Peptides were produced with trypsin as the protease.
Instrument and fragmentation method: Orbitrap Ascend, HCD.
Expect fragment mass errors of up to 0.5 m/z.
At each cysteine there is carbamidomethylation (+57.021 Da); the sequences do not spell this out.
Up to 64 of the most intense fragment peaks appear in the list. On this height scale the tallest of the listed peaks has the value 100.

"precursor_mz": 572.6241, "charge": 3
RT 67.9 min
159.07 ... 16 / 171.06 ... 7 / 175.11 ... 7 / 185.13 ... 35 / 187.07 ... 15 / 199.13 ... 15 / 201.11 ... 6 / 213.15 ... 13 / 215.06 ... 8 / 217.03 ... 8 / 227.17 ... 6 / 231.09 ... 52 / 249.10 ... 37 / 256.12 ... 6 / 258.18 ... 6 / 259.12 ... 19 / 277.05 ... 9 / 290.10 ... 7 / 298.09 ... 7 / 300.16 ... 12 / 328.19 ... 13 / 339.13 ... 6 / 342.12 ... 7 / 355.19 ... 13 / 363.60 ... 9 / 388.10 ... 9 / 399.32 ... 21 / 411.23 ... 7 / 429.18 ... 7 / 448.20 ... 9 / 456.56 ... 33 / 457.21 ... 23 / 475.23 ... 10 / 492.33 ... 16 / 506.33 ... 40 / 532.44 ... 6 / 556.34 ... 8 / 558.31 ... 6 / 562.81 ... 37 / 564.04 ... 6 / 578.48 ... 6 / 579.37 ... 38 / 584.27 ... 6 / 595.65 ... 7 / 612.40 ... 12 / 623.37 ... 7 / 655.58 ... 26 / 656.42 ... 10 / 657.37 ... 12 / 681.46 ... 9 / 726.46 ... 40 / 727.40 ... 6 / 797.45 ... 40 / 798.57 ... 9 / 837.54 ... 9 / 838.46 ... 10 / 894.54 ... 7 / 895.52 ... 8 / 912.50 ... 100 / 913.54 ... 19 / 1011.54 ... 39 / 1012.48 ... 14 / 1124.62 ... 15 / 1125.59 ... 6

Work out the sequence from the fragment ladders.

With m/z 572.6241 and charge 3+, the precursor has a neutral mass of 1714.850 Da.

The y-ion series, read from the C-terminus, with a start of 19.018 (water plus a proton):
y? 185.13: +166.11 = an open gap
y? 256.12: +70.99 = A
y? 355.19: +99.07 = V
y? 492.33: +137.14 = H
y? 579.37: +87.04 = S
y? 726.46: +147.09 = F
y? 797.45: +70.99 = A
y? 912.50: +115.05 = D
y? 1011.54: +99.04 = V
y? 1124.62: +113.08 = L/I
Gap from the last y ion to MH+: 591.24 = an open gap

Result: (591.24 Da)LVDAFSHVA(166.11 Da), incomplete where a mass is shown. Read L as L or I.

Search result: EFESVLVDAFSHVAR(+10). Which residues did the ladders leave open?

- EFESV: calculated 591.254, observed 591.24
- R(+10): calculated 166.109, observed 166.11
Whole peptide: calculated 1714.855 Da, measured 1714.850.

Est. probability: 0.99
Annotation:
185.13: y1
249.10: a2
256.12: y2
259.12: b2-H2O
277.05: b2
290.10: y5++
355.19: y3
388.10: b3-H2O
399.32: y7++
448.20: y8-NH3++ or y8-H2O++
456.56: y8++
492.33: y4
506.33: y9++
562.81: y10++
579.37: y5
612.40: y11++
681.46: b12++
726.46: y6
727.40: y6 iso1
797.45: y7
798.57: y7 iso1
894.54: y8-H2O
912.50: y8
913.54: y8 iso1
1011.54: y9
1012.48: y9 iso1
1124.62: y10
1125.59: y10 iso1